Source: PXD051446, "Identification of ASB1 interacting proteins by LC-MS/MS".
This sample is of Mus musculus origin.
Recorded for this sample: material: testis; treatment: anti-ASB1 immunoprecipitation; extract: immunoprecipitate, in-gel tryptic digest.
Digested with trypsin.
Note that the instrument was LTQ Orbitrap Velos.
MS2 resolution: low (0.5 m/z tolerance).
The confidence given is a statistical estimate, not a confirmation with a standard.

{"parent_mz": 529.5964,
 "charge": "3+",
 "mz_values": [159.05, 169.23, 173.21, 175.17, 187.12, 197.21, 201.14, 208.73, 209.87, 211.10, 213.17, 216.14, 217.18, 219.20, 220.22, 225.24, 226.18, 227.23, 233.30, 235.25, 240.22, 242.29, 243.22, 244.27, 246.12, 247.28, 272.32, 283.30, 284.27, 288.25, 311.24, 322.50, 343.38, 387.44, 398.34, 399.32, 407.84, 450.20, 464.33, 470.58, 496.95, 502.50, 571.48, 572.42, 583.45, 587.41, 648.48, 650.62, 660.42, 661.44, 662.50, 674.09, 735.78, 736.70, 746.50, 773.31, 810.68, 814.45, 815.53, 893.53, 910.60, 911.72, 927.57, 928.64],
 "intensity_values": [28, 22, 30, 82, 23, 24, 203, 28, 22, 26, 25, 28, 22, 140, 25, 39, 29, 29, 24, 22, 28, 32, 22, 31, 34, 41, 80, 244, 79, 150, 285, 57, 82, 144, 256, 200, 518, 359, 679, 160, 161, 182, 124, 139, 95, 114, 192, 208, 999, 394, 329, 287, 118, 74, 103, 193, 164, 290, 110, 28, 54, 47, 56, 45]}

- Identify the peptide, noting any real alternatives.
  MRPWNEIEDQLR
Confidence in the match: 0.99

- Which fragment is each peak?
  175.17 is y1, 208.73 is y3++, 288.25 is y2 or b2, 343.38 is b5++, 387.44 is y6++, 398.34 is y3-H2O, 407.84 is b6++, 464.33 is b7++, 571.48 is b4, 650.62 is y10++ or b10++, 660.42 is y5, 661.44 is y5 isotope, 814.45 is b6, 815.53 is b6 isotope, 927.57 is b7

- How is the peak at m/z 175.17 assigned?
  m/z 175.17 represents y1, namely the last residue (R), charge 1+.

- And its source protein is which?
  TEX13 family member D (Tex13d, A0A0G2JGA3), residues 40 to 51.

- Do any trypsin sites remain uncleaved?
  None were missed.